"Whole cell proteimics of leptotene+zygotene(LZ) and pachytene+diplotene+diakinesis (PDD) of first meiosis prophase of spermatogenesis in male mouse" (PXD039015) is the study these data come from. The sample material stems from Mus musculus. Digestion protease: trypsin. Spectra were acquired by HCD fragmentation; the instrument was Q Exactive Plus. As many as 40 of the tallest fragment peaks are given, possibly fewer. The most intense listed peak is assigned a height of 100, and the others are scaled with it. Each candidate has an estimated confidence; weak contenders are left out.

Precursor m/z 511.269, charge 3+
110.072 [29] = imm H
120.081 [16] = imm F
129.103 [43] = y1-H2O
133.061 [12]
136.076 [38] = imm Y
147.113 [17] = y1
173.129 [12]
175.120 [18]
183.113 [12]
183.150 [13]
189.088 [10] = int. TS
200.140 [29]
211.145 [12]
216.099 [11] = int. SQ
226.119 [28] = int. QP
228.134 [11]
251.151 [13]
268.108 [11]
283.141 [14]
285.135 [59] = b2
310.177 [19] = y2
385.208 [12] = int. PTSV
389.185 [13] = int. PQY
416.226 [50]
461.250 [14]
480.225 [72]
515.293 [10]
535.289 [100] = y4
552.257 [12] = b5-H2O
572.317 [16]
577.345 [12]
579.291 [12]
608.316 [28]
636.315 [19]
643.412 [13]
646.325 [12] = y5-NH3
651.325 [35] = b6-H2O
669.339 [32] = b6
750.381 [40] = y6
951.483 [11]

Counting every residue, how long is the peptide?
Its length is 13 residues.

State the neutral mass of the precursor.
First m/z − 1.00728, then × 3: 1530.785 Da.

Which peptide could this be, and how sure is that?
FHPTSVLSQPQYK
Confidence: almost certain

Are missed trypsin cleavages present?
Count: 0.

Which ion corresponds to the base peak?
For m/z 535.289, the assignment is y4: the last 4 residues (PQYK), charge 1+.